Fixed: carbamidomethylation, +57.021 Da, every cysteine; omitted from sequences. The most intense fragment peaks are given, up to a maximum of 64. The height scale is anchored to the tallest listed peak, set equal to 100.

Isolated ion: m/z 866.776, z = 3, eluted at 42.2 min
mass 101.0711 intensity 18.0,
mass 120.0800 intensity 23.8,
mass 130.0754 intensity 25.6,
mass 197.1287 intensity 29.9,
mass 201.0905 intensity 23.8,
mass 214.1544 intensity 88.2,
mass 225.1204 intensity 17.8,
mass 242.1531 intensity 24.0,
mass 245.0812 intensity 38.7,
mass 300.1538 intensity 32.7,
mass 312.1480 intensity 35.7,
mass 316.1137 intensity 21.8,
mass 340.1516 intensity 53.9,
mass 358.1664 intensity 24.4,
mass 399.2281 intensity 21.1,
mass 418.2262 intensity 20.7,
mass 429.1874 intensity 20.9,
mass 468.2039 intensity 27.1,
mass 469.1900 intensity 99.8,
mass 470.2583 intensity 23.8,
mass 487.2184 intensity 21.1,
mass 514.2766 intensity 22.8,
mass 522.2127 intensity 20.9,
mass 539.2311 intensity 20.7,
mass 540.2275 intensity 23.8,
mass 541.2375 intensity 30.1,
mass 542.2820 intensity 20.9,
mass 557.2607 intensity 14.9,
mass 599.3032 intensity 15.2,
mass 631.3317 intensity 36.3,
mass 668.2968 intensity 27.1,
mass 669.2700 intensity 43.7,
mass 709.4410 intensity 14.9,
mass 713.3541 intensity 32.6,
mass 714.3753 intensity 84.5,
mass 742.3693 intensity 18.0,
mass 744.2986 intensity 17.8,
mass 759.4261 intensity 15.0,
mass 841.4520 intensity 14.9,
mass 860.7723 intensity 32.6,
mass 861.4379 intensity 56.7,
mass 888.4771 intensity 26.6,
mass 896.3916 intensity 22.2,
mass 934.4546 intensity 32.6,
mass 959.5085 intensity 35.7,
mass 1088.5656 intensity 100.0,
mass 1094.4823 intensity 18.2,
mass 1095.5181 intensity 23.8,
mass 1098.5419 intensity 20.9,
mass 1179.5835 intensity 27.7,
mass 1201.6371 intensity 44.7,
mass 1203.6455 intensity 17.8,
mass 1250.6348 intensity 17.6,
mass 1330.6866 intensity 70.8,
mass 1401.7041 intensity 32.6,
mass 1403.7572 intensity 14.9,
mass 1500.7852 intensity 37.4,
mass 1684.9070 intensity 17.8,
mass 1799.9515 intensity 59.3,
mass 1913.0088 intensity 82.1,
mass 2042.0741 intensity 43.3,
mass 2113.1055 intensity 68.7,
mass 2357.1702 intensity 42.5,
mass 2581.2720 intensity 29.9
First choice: QLDEAEIDAIVAEIEAEKAAAEAAK
Match probability: 99%
Formula: C111H184N28O43
Bond coverage: 16 of 24
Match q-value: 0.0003
Stretches of unproven order: Q1-L2, D3-E4, A9-I10, E22-K25
Labelled peaks: a1 (101.07), a2 (214.15), b2-NH3 (225.12), b2 (242.15), internal-IDA (300.15), internal-DEA (316.11), b3-NH3 (340.15), y4 (418.23), b4-H2O (468.20), b4-NH3 (469.19), b5-NH3 (540.23), b5 (557.26), y7 (631.33), b6-H2O (668.30), b6-NH3 (669.27), y8 (759.43), prec-H2O^3 (860.77), y9 (888.48), b8-H2O (896.39), y10 (959.51), y11 (1088.57), b10 (1098.54), b11-H2O (1179.58), y12 (1201.64), b12-H2O (1250.63), y13 (1330.69), y14 (1401.70), y15 (1500.79), y17 (1684.91), y18 (1799.95), y19 (1913.01), y20 (2042.07), y21 (2113.11), y23 (2357.17)

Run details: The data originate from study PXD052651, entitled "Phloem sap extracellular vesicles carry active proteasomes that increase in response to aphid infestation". The sample originates from Cucumis melo var. momordica. Digestion of the proteins employed trypsin. Instrument used: TripleTOF 5600.